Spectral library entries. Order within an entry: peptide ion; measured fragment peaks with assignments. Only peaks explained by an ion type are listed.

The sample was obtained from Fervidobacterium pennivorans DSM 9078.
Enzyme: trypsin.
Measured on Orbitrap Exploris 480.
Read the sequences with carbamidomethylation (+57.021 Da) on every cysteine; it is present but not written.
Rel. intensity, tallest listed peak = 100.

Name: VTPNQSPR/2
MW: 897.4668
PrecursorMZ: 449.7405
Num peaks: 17
158.093 7 y1-NH3+
173.128 49 a2+
175.119 41 y1+
184.108 8 internal-PN-CO
199.107 4 internal-TP
201.123 22 b2+
212.103 11 internal-PN
272.171 9 y2+
340.161 4 internal-PNQ
341.168 15 y6-NH3++
349.682 67 y6++
359.204 10 y3+
400.204 9 y7++
487.262 19 y4+
584.278 9 y5-NH3+
601.304 40 y5+
698.357 100 y6+
Certainty: 0.99

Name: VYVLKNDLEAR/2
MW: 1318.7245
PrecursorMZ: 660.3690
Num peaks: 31
136.076 43 imm(Y)
158.092 2 y1-NH3+
175.119 15 y1+
185.164 8 internal-VL-CO
213.160 4 internal-VL
215.139 4 internal-LE-CO
235.144 71 a2+
242.186 11 internal-LK
243.134 5 internal-LE
246.156 28 y2+
263.139 100 b2+
314.171 5 internal-LEA
362.207 33 b3+
414.718 2 y7-NH3++
423.227 13 y7++
471.255 3 y4-NH3+
479.769 13 y8++
488.283 19 y4+
529.304 14 y9++
603.307 11 y5+
610.835 17 y10++
651.856 3 precursor-NH3++
700.327 4 y6-NH3+
717.351 63 y6+
828.423 5 y7-NH3+
845.447 71 y7+
941.506 5 y8-NH3+
958.531 74 y8+
1040.573 3 y9-NH3+
1057.599 45 y9+
1220.667 4 y10+
Certainty: 0.99

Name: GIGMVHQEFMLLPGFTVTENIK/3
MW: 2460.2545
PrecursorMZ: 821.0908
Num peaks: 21
120.081 80 imm(F)
129.102 100 y1-H2O+
130.086 19 y1-NH3+
143.118 33 a2+
147.113 38 y1+
171.112 31 b2+
228.135 22 b3+
302.152 15 internal-IGM
405.213 13 internal-GFTV
553.298 38 y10++
604.333 24 y5+
723.370 16 b7+
804.443 26 y7+
852.401 14 b8+
951.510 16 y8+
999.477 23 b9+
1008.532 22 y9+
1105.588 74 y10+
1130.513 49 b10+
1243.604 38 b11+
1356.679 20 b12+
Certainty: 0.99

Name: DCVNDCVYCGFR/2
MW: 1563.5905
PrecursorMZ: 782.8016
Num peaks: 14
120.080 27 imm(F)
136.076 34 imm(Y)
175.119 30 y1+
248.070 20 a2+
276.064 89 b2+
379.209 19 y3+
539.242 24 y4+
702.302 53 y5+
801.372 30 y6+
961.397 50 y7+
1076.427 45 y8+
1173.450 14 y9-NH3+
1190.470 100 y9+
1289.534 31 y10+
Certainty: 0.99